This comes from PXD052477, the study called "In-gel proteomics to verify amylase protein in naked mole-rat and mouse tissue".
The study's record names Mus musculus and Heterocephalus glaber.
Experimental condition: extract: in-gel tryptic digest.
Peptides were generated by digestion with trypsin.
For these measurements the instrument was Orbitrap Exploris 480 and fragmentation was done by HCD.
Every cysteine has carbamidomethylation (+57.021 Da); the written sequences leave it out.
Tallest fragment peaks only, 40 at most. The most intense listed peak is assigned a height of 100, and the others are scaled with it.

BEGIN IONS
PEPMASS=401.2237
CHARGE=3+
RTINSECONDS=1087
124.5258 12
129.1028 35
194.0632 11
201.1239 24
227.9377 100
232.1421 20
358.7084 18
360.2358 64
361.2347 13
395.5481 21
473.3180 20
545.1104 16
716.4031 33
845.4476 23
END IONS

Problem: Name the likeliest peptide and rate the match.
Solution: KDLENEIKGR
Assignment confidence: 0.99

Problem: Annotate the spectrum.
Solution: 232.1421 y2, 358.7084 y6++, 360.2358 y3, 395.5481 p-NH3+++, 473.3180 y4, 716.4031 y6, 845.4476 y7

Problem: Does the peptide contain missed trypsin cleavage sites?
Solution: 2 missed, following K1 and K8.

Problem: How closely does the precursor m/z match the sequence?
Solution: m/z calculated: 401.2227. Resulting error: +2.5 ppm.